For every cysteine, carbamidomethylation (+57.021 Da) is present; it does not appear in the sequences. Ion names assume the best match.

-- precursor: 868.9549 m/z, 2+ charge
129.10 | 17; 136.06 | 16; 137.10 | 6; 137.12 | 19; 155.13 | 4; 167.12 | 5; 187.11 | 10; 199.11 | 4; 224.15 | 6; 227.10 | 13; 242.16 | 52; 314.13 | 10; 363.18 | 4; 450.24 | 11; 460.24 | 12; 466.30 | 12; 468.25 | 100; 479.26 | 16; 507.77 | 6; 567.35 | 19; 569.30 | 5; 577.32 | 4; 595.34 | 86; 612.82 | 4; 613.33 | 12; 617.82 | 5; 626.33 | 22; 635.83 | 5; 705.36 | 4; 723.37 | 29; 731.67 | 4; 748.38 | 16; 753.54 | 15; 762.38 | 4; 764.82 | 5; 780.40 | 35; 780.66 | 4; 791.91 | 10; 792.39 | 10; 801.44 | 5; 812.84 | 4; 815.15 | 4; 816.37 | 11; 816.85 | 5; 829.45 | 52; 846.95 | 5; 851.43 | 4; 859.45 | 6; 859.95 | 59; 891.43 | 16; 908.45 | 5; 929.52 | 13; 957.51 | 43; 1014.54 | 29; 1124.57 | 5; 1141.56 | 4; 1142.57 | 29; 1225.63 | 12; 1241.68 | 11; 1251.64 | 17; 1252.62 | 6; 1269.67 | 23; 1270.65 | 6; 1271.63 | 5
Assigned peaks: 137.12 -> y(1)-H2O, 155.13 -> y(1), 187.11 -> int VS, 199.11 -> int TP, 224.15 -> y(2)-H2O, 227.10 -> int EP, 242.16 -> y(2), 314.13 -> int PES, 363.18 -> int PHQ, 450.24 -> y(4)-H2O, 466.30 -> b(4), 468.25 -> y(4), 479.26 -> b(8)^2, 507.77 -> b(9)^2, 569.30 -> y(5), 577.32 -> b(5)-H2O, 595.34 -> b(5), 626.33 -> y(6), 705.36 -> y(7)-H2O, 723.37 -> y(7), 748.38 -> b(14)^2, 762.38 -> y(8)-H2O, 780.40 -> y(8), 791.91 -> b(15)^2, 829.45 -> b(7), 859.95 -> precursor-H2O^2, 891.43 -> y(9)-NH3, 908.45 -> y(9), 929.52 -> a(8), 957.51 -> b(8), 1014.54 -> b(9), 1124.57 -> y(11)-H2O, 1142.57 -> y(11), 1251.64 -> b(12)-H2O, 1252.62 -> b(12)-NH3, 1269.67 -> b(12), 1271.63 -> y(12)
ID: R(+10.01)VSLEPHQGPGTPESK(+8.01) [firm]
Modified residues: a heavy SILAC label on R1 and a heavy SILAC label on K16 | Chemical formula: C61[13C]12H119N17[15N]6O25 | Precursor mass error: -1.1 ppm | Explained intensity: 78% | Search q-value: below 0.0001 | Protein: Nuclear mitotic apparatus protein 1 (NUMA1, Q14980) | Taxon: Homo sapiens | Measured neutral mass: 1735.895 Da

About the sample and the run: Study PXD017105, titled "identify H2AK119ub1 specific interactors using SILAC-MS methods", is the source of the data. Organism: Homo sapiens. The protease here was trypsin. How were the spectra acquired? On Q Exactive, using HCD.